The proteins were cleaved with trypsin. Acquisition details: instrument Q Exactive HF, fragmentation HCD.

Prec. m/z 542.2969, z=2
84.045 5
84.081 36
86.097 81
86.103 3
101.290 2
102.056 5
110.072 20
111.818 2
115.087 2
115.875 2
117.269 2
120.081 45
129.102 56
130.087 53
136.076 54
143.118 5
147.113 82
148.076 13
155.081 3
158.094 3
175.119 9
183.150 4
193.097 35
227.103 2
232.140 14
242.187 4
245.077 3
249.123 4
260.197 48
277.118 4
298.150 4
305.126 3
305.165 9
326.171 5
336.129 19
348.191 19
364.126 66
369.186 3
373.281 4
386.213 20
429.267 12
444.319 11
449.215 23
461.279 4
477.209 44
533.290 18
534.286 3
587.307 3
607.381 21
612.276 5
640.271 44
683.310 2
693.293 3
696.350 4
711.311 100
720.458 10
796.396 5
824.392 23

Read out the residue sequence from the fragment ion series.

Neutral precursor mass: 1082.579 Da, from m/z 542.2969 at charge 2+.

y series | from C-terminus | start H2O + H+ (19.018):
y1 147.113: +128.095 = K
y2 260.197: +113.084 = L/I
y3 373.281: +113.084 = L/I
y4 444.319: +71.038 = A
y5 607.381: +163.062 = Y
y6 720.458: +113.077 = L/I
Step from the final y ion to the whole peptide (MH+): 363.13 = a gap, not read here

b fragments, read from the N-terminus, starting with one proton (1.007):
b(n) 364.126: +363.119 = a gap, not read here
b(n) 477.209: +113.083 = L/I
b(n) 640.271: +163.062 = Y
b(n) 711.311: +71.040 = A
b(n) 824.392: +113.081 = L/I
MH+ - H2O - last b ion: 241.18 = perhaps K + L/I (order unknown)

So far the sequence reads (363.119 Da)LYALLK, with masses in place of the unread parts. Mass does not tell L from I, so L stands for either.

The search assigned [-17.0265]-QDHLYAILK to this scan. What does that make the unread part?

The gap of 363.119 is [-17.0265]-QDH, calculated 363.118.
The whole peptide comes to 1082.576 Da, against 1082.579 measured.

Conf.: 0.99
Peak labels: 84.045 a(1); 84.081 immonium K-NH3; 86.097 immonium L/I; 110.072 immonium H; 129.102 y(1)-H2O; 130.087 y(1)-NH3; 136.076 immonium Y; 147.113 y(1); 242.187 y(2)-H2O; 260.197 y(2); 336.129 a(3); 348.191 int(LYA); 364.126 b(3); 373.281 y(3); 429.267 y(7)^2; 444.319 y(4); 449.215 a(4); 461.279 int(LYAI); 477.209 b(4); 533.290 parent-H2O^2; 607.381 y(5); 612.276 a(5); 640.271 b(5); 693.293 b(6)-H2O; 711.311 b(6); 720.458 y(6); 796.396 a(7); 824.392 b(7)